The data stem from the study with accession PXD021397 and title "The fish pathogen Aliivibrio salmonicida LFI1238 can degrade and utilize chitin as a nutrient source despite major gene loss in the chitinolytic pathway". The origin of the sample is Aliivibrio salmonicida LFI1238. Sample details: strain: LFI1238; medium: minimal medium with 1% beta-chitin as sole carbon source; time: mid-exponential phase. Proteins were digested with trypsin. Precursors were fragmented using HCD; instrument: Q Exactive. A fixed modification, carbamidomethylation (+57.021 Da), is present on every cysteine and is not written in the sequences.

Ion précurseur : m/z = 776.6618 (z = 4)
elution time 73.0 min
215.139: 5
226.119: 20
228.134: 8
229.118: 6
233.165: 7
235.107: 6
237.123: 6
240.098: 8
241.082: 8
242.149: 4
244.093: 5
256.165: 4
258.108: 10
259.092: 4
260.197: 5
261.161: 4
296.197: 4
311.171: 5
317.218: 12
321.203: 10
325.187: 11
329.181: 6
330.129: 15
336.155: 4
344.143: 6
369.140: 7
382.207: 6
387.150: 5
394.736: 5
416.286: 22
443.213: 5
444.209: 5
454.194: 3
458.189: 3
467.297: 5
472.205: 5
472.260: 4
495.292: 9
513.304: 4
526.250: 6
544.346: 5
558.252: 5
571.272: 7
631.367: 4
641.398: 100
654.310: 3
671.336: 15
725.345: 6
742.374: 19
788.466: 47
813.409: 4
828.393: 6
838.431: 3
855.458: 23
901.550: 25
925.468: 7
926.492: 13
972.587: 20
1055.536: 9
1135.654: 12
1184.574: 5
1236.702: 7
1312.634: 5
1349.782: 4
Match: AKEDNIALAEEQIDDVLTYALFPQVGLK (prob. 99%)
Modifications: none; Formula: C140H223N33O46; Theoretical neutral mass: 3102.6125 Da; Share of listed intensity explained: 92%; Backbone bonds with an ion: 22 of 27; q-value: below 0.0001; Source protein: Oxaloacetate decarboxylase 2, subunit alpha (VSAL_I0639, B6EGA9); Protein's organism: Aliivibrio salmonicida; Neutral mass: 3102.618 Da; Residues the ladder does not order: A1-E3, I13-D15, L27-K28
Peaks accounted for:
215.139: 5 [internal-LT]
226.119: 20 [internal-PQ]
228.134: 8 [internal-NI]
229.118: 6 [internal-ID]
233.165: 7 [internal-LF-CO]
235.107: 6 [internal-YA]
237.123: 6 [?]
240.098: 8 [internal-EQ-H2O]
241.082: 8 [internal-EE-H2O]
242.149: 4 [internal-QI]
244.093: 5 [?]
256.165: 4 [internal-ALA]
258.108: 10 [internal-EQ]
259.092: 4 [internal-EE]
260.197: 5 [y2]
261.161: 4 [internal-LF]
296.197: 4 [?]
311.171: 5 [b3-H2O]
317.218: 12 [y3]
321.203: 10 [y6(2+)]
325.187: 11 [internal-PQV]
329.181: 6 [b3]
330.129: 15 [internal-AEE]
336.155: 4 [internal-TYA]
344.143: 6 [internal-IDD]
369.140: 7 [internal-EEQ-H2O]
382.207: 6 [internal-PQVG]
387.150: 5 [internal-EEQ]
394.736: 5 [y7(2+)]
416.286: 22 [y4]
443.213: 5 [internal-LAEE]
444.209: 5 [b4]
454.194: 3 [?]
458.189: 3 [internal-AEEQ]
467.297: 5 [?]
472.205: 5 [internal-EDNI]
472.260: 4 [?]
495.292: 9 [internal-PQVGL]
513.304: 4 [?]
526.250: 6 [?]
544.346: 5 [y5]
558.252: 5 [b5]
571.272: 7 [?]
631.367: 4 [?]
641.398: 100 [y6]
654.310: 3 [b6-NH3]
671.336: 15 [b6]
725.345: 6 [b7-NH3]
742.374: 19 [b7]
788.466: 47 [y7]
813.409: 4 [?]
828.393: 6 [b15(2+)]
838.431: 3 [b8-NH3]
855.458: 23 [b8]
901.550: 25 [y8]
925.468: 7 [b17-H2O(2+)]
926.492: 13 [b9]
972.587: 20 [y9]
1055.536: 9 [b10]
1135.654: 12 [y10]
1184.574: 5 [b11]
1236.702: 7 [y11]
1312.634: 5 [b12]
1349.782: 4 [y12]